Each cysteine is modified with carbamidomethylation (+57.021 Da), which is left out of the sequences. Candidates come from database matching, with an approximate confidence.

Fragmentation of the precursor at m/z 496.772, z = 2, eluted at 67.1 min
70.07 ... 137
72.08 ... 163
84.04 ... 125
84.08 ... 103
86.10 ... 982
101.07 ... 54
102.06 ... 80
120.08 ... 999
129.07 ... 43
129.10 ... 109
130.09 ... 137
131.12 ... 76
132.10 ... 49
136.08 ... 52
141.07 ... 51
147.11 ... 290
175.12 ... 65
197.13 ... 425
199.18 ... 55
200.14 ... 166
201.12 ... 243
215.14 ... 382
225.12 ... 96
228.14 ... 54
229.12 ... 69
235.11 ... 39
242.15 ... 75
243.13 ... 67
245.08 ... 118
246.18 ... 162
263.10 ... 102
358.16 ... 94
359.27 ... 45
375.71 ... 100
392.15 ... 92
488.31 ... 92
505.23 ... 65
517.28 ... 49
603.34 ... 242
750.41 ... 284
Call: ELFDELVK, 99%
Calculated mass: 991.5226 Da; Share of listed intensity explained: 75%; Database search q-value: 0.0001; Neutral mass: 991.529 Da; Order not fixed by the main ion series: E1-L2
Identified fragments:
mz,ion
72.08,V immonium
84.04,E-H2O immonium
84.08,K-NH3 immonium
86.10,L/I immonium
102.06,a1
120.08,F immonium
129.10,y1-H2O
130.09,y1-NH3
147.11,y1
215.14,a2
225.12,b2-H2O
235.11,int(FD-CO)
243.13,b2
245.08,int(DE)
246.18,y2
263.10,int(FD)
358.16,int(DEL)
359.27,y3
375.71,y6²⁺
392.15,int(FDE)
488.31,y4
505.23,b4
603.34,y5
750.41,y6

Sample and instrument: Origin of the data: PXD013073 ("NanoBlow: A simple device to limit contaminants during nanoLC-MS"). Taxon: Mus musculus. Experimental condition: material: brain tryptic digest; dose: 100 ng peptide injected. Digest: trypsin. Measured on Q Exactive (HCD).